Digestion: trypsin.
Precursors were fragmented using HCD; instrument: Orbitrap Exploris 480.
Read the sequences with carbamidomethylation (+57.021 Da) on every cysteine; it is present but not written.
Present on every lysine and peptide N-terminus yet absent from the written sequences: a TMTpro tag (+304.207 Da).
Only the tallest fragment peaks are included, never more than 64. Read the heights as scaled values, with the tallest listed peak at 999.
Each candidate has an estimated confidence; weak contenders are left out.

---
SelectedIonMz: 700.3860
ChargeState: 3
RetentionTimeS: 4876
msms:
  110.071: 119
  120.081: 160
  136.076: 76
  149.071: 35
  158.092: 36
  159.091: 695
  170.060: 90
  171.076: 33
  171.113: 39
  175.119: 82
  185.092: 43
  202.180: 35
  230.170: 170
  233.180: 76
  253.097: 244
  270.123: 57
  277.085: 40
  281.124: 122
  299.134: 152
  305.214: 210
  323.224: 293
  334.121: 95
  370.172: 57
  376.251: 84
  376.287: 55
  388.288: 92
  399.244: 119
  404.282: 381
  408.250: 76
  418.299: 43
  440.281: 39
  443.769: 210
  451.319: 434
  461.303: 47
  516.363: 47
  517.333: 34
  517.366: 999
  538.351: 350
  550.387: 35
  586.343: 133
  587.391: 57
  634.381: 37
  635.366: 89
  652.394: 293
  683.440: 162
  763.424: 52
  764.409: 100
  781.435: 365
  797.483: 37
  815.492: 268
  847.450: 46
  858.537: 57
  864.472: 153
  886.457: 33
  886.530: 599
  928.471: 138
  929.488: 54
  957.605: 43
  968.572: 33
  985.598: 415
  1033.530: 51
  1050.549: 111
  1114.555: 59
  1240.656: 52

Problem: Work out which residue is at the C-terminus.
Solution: Lysine, K.

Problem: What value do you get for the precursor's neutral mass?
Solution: Mass (neutral) 2098.136 Da, computed as (m/z − 1.00728) × 3.

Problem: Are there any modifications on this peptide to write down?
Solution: Yes, it is modified: oxidation on M9.

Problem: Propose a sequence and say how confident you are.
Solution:
- VLPSNAVWM[+15.9949]ENSK | confident, 99%

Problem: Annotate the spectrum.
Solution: 517.366: b2, 159.091: imm(W), 886.530: b6, 451.319: y1, 985.598: b7, 404.282: b1, 781.435: y4, 538.351: y2, 652.394: y3, 815.492: b5, 305.214: intact tag, 683.440: b4-18, 864.472: y5-64, 299.134: PSN internal, 928.471: y5, 281.124: PSN-18 internal, 1050.549: y6-64, 764.409: y4-17, 334.121: WM[+15.9949] internal, 635.366: y3-17, 1114.555: y6, 858.537: a6, 370.172: PSNA internal, 376.287: a1, 763.424: y4-18, 185.092: PS internal, 957.605: a7, 277.085: M[+15.9949]E internal, 171.113: AV internal, 634.381: y3-18, 797.483: b5-18, 968.572: b7-17

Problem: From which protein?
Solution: Acyl-coenzyme A thioesterase 9, mitochondrial (ACOT9, Q9Y305), residues 280 to 292.

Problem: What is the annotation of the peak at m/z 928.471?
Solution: The peak at m/z 928.471 belongs to y5, i.e. the last 5 residues (MENSK), charge 1+.